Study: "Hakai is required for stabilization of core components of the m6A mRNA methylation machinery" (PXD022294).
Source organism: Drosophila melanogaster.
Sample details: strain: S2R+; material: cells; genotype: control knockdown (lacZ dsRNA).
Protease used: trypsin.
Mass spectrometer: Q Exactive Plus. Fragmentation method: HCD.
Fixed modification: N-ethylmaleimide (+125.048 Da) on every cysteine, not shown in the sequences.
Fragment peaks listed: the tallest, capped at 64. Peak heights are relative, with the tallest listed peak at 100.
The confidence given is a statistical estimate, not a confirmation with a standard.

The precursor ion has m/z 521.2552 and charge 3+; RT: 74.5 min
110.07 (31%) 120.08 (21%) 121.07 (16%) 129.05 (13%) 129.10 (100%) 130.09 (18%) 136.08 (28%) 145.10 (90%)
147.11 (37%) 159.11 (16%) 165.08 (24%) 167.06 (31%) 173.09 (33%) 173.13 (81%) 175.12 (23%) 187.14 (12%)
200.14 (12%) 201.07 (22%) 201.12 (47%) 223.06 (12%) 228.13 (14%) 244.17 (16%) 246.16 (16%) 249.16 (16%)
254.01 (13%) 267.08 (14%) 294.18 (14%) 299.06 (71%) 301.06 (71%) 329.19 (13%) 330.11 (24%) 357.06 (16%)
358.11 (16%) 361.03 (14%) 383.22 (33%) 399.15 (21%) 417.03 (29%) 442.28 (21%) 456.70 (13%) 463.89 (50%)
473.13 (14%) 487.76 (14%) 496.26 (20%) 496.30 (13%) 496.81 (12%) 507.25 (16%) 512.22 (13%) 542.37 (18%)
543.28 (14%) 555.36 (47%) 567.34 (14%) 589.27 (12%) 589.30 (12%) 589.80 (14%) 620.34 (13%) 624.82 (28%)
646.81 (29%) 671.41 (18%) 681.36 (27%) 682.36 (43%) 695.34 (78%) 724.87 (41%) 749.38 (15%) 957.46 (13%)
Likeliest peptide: TAPDADNKEISSWK (99%)
Modifications: none
Calculated mass: 1560.7420 Da
Intensity explained: 33%
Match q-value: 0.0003
Protein's organism: Drosophila melanogaster
Stretches of unproven order: T1-A2, A5-D6, N7-K8, S11-W13
Annotation:
110.07 (31%) [unassigned] 120.08 (21%) [unassigned] 121.07 (16%) [unassigned] 129.05 (13%) [unassigned] 129.10 (100%) [y1-H2O] 130.09 (18%) [y1-NH3] 136.08 (28%) [unassigned] 145.10 (90%) [a2]
147.11 (37%) [y1] 159.11 (16%) [unassigned] 165.08 (24%) [unassigned] 167.06 (31%) [unassigned] 173.09 (33%) [b2] 173.13 (81%) [unassigned] 175.12 (23%) [unassigned] 187.14 (12%) [unassigned]
200.14 (12%) [unassigned] 201.07 (22%) [unassigned] 201.12 (47%) [unassigned] 223.06 (12%) [unassigned] 228.13 (14%) [unassigned] 244.17 (16%) [unassigned] 246.16 (16%) [unassigned] 249.16 (16%) [unassigned]
254.01 (13%) [unassigned] 267.08 (14%) [unassigned] 294.18 (14%) [unassigned] 299.06 (71%) [unassigned] 301.06 (71%) [unassigned] 329.19 (13%) [unassigned] 330.11 (24%) [unassigned] 357.06 (16%) [unassigned]
358.11 (16%) [unassigned] 361.03 (14%) [unassigned] 383.22 (33%) [unassigned] 399.15 (21%) [internal PDAD] 417.03 (29%) [unassigned] 442.28 (21%) [unassigned] 456.70 (13%) [unassigned] 463.89 (50%) [y12+++]
473.13 (14%) [unassigned] 487.76 (14%) [y8-NH3++] 496.26 (20%) [y8++] 496.30 (13%) [unassigned] 496.81 (12%) [unassigned] 507.25 (16%) [y4] 512.22 (13%) [unassigned] 542.37 (18%) [unassigned]
543.28 (14%) [unassigned] 555.36 (47%) [unassigned] 567.34 (14%) [unassigned] 589.27 (12%) [unassigned] 589.30 (12%) [y10++] 589.80 (14%) [y10++ 13C] 620.34 (13%) [y5] 624.82 (28%) [unassigned]
646.81 (29%) [y11++] 671.41 (18%) [unassigned] 681.36 (27%) [unassigned] 682.36 (43%) [unassigned] 695.34 (78%) [y12++] 724.87 (41%) [unassigned] 749.38 (15%) [y6] 957.46 (13%) [unassigned]